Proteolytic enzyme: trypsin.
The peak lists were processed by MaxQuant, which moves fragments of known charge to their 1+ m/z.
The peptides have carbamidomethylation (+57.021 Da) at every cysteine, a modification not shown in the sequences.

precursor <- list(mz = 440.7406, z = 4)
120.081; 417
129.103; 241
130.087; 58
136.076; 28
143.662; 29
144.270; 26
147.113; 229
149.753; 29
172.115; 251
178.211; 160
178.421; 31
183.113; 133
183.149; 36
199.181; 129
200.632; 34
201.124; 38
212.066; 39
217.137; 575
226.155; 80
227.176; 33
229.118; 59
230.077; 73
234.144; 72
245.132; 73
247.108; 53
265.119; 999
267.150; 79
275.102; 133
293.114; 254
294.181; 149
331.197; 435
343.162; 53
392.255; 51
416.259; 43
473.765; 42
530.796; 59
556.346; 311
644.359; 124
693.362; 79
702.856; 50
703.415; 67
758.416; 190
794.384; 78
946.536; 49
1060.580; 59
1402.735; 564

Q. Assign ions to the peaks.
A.
- y1+ +K, 147.113
- y2+ +S, 234.144
- y3+ +P, 331.197
- y5+ +PK, 556.346
- y6+ +F, 703.415
- y7++ +K, 416.259
- y8+ +D, 946.536
- y9+ +N, 1060.580
- y9++, 530.796
- y11++ +NL, 644.359
- y12+ +D, 1402.735
- y13++ +L, 758.416
- b2+ +MI, 245.132
- y1-H2O+, 129.103
- y1-NH3+, 130.087
- y12-NH3++, 693.362
- a2+, 217.137
- int. IL-CO, 199.181
- int. LD-CO, 201.124
- int. PK, 226.155
- int. IL, 227.176
- int. LD, 229.118
- int. DN, 230.077
- int. LDN, 343.162
- immonium F, 120.081

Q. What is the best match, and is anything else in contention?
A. MILDNLNDKFPKPSK (99%)